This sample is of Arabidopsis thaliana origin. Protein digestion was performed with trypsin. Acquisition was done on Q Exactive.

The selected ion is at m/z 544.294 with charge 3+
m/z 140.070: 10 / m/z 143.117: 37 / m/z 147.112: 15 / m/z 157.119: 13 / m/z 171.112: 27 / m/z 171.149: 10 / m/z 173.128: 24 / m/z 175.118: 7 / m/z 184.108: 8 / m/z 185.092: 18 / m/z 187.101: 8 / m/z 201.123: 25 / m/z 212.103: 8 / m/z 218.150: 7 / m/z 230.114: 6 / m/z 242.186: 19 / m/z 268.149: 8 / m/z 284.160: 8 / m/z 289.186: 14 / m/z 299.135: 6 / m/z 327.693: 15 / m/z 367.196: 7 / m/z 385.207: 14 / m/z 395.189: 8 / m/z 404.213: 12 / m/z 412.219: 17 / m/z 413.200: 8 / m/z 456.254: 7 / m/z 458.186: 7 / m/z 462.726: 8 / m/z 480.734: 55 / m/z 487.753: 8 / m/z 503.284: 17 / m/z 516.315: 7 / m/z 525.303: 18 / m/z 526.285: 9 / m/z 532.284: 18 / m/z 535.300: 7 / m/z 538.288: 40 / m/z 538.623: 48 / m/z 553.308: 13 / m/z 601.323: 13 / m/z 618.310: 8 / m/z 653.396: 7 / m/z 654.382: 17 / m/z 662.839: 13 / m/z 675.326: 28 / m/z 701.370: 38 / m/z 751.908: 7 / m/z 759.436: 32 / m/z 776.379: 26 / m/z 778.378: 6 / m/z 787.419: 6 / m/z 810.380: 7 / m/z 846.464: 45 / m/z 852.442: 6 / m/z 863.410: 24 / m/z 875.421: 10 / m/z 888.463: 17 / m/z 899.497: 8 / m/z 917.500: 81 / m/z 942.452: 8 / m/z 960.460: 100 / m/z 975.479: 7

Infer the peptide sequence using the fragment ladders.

The precursor's neutral mass is 1629.860 Da, given m/z 544.294 and charge 3+.

In the y series, reading runs from the C-terminus and begins at water plus a proton (19.018):
y1 147.112: +128.094 = K
y2 218.150: +71.038 = A
y3 289.186: +71.036 = A
y4 404.213: +115.027 = D
y5 503.284: +99.071 = V
y6 618.310: +115.026 = D
y7 675.326: +57.016 = G
y8 776.379: +101.053 = T
y9 863.410: +87.031 = S
y10 960.460: +97.050 = P
Gap between the last y ion and the whole peptide (MH+): 670.41 = an unassigned stretch

Combined: [670.41]PSTGDVDAAK. These steps give only the mass of each gap.

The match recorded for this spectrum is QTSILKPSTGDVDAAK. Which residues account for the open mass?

The gap of 670.41 is QTSILK, calculated 670.401.
Calculated mass 1629.857 Da; observed 1629.860 Da.

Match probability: 99%
Explained peaks:
y1 147.112
PS internal 185.092
y2-NH3 201.123
b2-H2O 212.103
y2 218.150
b2 230.114
LK internal 242.186
y3 289.186
b3-H2O 299.135
b6-NH3²⁺ 327.693
y4 404.213
b4-H2O 412.219
b4-NH3 413.200
PSTGD internal 458.186
y10²⁺ 480.734
y5 503.284
b5-H2O 525.303
b5-NH3 526.285
precursor-H2O³⁺ 538.288
precursor-NH3³⁺ 538.623
y12²⁺ 601.323
y6 618.310
b6-H2O 653.396
b6-NH3 654.382
b13-H2O²⁺ 662.839
y7 675.326
y15²⁺ 751.908
y8 776.379
y9 863.410
y10-H2O 942.452
y10 960.460